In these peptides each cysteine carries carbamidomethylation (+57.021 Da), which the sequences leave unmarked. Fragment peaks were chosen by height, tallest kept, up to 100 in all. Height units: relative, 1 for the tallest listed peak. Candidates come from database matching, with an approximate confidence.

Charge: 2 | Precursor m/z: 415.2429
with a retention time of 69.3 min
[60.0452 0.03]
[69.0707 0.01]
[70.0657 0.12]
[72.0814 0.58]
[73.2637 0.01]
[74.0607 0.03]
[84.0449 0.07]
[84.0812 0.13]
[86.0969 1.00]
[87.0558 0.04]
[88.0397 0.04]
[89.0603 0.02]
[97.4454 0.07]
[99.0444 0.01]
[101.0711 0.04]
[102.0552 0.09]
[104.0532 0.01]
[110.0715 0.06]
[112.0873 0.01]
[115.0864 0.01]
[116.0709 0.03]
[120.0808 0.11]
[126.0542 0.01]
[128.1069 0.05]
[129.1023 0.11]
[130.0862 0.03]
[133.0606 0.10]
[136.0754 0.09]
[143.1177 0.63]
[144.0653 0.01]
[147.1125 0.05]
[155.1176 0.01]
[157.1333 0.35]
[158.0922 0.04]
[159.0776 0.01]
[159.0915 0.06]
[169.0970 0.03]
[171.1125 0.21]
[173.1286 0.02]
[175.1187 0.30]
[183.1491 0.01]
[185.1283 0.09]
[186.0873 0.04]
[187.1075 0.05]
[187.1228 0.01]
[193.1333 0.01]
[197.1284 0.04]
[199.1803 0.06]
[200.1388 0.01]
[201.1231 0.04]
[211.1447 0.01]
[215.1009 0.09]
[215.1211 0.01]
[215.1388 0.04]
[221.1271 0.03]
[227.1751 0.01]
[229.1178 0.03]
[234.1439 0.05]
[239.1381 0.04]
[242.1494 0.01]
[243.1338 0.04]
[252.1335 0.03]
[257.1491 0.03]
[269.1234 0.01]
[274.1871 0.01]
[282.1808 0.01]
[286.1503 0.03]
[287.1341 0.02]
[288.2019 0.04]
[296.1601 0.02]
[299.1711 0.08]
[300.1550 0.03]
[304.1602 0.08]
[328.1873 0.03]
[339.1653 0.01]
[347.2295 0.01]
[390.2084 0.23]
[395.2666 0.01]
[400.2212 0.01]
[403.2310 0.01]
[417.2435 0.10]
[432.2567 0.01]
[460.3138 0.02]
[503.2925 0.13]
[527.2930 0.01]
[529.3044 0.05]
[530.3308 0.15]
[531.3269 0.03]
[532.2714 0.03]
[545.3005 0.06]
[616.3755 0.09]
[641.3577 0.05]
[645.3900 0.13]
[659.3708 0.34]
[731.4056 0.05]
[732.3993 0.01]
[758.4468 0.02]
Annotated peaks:
y1	175.12
y2	304.16
y3	417.24
y4	530.33
y5	659.37
y6	758.45
b2	171.11
b3	300.16
y1-NH3	158.09
y2-H2O	286.15
y2-NH3	287.13
y3-NH3	400.22
y5-H2O	641.36
a2	143.12
internal LL-CO	199.18
internal VE-CO	201.12
internal EL-CO	215.14
internal LL	227.18
internal VE	229.12
internal EL	243.13
imm(V)	72.08
imm(E-H2O)	84.04
imm(L/I)	86.10
imm(E)	102.06
imm(R-NH3)	112.09
ID: AVELLER - probable
Modifications: none
Calculated monoisotopic mass: 828.4705 Da
Error: +0.9 ppm
Backbone bonds with an ion: 6 of 6
Residues whose order the peaks leave open: none

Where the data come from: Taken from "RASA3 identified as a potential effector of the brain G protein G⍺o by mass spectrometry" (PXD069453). Taxonomy: Mus musculus. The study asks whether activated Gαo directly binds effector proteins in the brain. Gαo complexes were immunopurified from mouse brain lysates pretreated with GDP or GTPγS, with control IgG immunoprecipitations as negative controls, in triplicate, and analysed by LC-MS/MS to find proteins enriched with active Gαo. Recorded for this sample: material: whole brain lysate immunoprecipitate; treatment: anti-Gαo IP, GTPγS; dose: 100 µM nucleotide; extract: gel plug in-gel tryptic digest. Proteolysis: trypsin. The instrument was Q Exactive Plus, and the fragmentation method was HCD.